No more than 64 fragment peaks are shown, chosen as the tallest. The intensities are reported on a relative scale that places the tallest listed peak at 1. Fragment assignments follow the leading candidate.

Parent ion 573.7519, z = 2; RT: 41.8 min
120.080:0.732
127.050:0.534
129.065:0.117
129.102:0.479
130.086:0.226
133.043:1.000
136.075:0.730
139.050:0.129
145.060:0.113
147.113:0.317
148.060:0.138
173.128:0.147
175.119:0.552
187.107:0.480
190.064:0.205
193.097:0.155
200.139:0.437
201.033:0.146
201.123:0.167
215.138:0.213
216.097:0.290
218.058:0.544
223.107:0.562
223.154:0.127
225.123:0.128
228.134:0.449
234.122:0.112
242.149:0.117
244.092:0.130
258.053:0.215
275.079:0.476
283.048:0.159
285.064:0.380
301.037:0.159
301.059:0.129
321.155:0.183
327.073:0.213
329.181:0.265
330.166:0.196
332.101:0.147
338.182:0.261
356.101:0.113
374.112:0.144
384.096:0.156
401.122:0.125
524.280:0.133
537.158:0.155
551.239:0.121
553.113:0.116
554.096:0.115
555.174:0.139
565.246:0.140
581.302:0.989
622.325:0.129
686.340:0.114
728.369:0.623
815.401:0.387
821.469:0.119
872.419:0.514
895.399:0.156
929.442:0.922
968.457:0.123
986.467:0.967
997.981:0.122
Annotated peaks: 120.08 F immonium, 127.05 GS-H2O internal, 133.04 a1, 136.08 Y immonium, 145.06 GS internal, 175.12 y1, 187.11 SV internal, 190.06 a2, 218.06 b2, 275.08 b3, 321.16 y2-NH3, 332.10 b4, 338.18 y2, 401.12 b5-H2O, 524.28 y4, 581.30 y5, 728.37 y6, 815.40 y7, 872.42 y8, 929.44 y9, 968.46 y10-H2O, 986.47 y10
Best match: C[+57.0215]GGGSFGSVYR
Posterior probability: 0.99
Modified residues: carbamidomethylation on C1
Chemical formula: C48H71N15O16S
Calculated mass: 1145.4924 Da
Precursor mass error: -2.7 ppm
Matched intensity: 57%
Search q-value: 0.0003
Species: Homo sapiens

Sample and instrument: Organism of origin: Homo sapiens. Kinome profiling of an immortalized human Schwann cell line (02.3 2lambda) comparing a control line with three NF2 knockout clones generated by CRISPR-Cas9, to find kinases altered by NF2 loss in schwannoma models. Kinases were enriched by multiplexed inhibitor beads and measured by LC-MS/MS. Protease used: trypsin. MS/MS on Q Exactive HF, fragmentation by HCD.